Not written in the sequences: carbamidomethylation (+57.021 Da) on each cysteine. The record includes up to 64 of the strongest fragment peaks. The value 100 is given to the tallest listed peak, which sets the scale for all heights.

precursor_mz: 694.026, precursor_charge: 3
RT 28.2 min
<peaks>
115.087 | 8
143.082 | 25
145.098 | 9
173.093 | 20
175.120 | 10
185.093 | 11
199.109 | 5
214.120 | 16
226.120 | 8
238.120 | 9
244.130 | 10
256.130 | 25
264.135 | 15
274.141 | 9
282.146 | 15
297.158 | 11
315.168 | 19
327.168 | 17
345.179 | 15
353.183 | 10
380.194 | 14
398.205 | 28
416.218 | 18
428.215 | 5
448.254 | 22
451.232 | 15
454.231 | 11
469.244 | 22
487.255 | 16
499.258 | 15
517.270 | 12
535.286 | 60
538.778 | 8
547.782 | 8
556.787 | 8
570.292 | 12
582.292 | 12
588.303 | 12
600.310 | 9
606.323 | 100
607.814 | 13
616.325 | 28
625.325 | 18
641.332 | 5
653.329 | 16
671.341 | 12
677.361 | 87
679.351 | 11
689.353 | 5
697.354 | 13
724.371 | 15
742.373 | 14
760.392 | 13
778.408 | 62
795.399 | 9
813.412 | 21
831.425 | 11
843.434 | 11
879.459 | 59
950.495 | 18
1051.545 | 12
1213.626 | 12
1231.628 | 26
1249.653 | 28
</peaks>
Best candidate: AAATTATTAAPTTATTAASTTAR, 99%
Modified residues: none; Formula: C84H146N26O35; Source protein: Mucin-like protein 1 (MUCL1, Q96DR8); Position in protein: 48-70; Neutral mass: 2079.056 Da
Assignments: 115.087 is a2; 143.082 is b2; 145.098 is AT-28 internal; 173.093 is AT internal; 175.120 is y1; 199.109 is PT internal; 214.120 is b3; 226.120 is AAT-18 internal; 244.130 is AAT internal; 256.130 is ATT-18 internal; 274.141 is ATT internal; 297.158 is b4-18; 315.168 is b4; 345.179 is AATT internal; 398.205 is b5-18; 416.218 is b5; 448.254 is y4; 469.244 is b6-18; 487.255 is b6; 535.286 is y5; 570.292 is b7-18; 588.303 is b7; 606.323 is y6; 616.325 is y13-18^2+; 625.325 is y13^2+; 671.341 is b8-18; 677.361 is y7; 689.353 is b8; 742.373 is b9-18; 760.392 is b9; 778.408 is y8; 813.412 is b10-18; 831.425 is b10; 879.459 is y9; 950.495 is y10; 1051.545 is y11; 1231.628 is y13-18; 1249.653 is y13

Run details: The sample is from Homo sapiens. Method used for fragmentation: HCD.